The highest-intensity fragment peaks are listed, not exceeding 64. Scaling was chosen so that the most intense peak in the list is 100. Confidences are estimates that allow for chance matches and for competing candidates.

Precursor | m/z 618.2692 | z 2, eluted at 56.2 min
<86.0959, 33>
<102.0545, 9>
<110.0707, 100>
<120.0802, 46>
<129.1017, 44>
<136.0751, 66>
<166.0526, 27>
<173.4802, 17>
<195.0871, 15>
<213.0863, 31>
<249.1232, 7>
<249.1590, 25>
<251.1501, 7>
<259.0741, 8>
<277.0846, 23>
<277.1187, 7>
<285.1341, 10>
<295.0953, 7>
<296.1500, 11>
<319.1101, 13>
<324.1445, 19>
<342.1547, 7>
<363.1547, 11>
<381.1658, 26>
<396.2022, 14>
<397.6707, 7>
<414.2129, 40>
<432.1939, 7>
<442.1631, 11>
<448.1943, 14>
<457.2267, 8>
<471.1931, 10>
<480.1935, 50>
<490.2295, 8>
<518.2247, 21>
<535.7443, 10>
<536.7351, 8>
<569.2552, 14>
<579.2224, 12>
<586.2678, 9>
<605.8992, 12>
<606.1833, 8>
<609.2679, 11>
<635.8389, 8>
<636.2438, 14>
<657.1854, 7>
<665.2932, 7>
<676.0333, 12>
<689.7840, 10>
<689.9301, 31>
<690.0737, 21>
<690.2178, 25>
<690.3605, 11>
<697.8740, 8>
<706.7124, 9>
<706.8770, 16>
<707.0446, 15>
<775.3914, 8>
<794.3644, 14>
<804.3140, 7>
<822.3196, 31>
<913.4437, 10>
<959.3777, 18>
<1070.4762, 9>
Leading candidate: YLHWGHFEM(+15.99)
Estimated confidence: high
PTMs: oxidation on M9
Formula: C59H74N14O14S
Calculated mass: 1234.5230 Da
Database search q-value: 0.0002
Taxon: Homo sapiens
Precursor neutral mass: 1234.524 Da
Residues the ladder does not order: none
Labelled peaks: 166.0526 y1; 295.0953 y2; 442.1631 y3; 579.2224 y4; 636.2438 y5; 822.3196 y6; 959.3777 y7; 480.1935 y7++; 536.7351 y8++; 414.2129 b3; 794.3644 b6; 1070.4762 b8; 535.7443 b8++; 277.0846 y2-H2O; 804.3140 y6-H2O; 448.1943 y7-CH4SO++; 471.1931 y7-H2O++; 396.2022 b3-H2O; 249.1590 a2; 586.2678 parent-CH4SO++; 609.2679 parent-H2O++; 195.0871 internal GH; 249.1232 internal FE-CO; 251.1501 internal LH; 277.1187 internal FE; 285.1341 internal HF; 296.1500 internal HW-CO; 324.1445 internal HW; 342.1547 internal GHF; 381.1658 internal HWG; 518.2247 internal HWGH; 86.0959 Imm-L/I; 102.0545 Imm-E; 110.0707 Imm-H; 120.0802 Imm-F; 136.0751 Imm-Y

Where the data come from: The sample comes from Homo sapiens. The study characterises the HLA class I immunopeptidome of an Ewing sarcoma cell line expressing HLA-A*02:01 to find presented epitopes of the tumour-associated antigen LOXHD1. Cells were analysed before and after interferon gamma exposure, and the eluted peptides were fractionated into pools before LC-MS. The sample: run type: fraction series; strain: SK-N-MC expressing HLA-A*02:01; material: cells; health: Ewing sarcoma; treatment: interferon gamma; dose: 100 IU/mL; time: 24 h; extract: HLA class I peptides (bb7.2 immunoprecipitation); fraction: 1. Protease digestion: not performed. The fragmentation method was HCD, and the measurements were made on Orbitrap Fusion.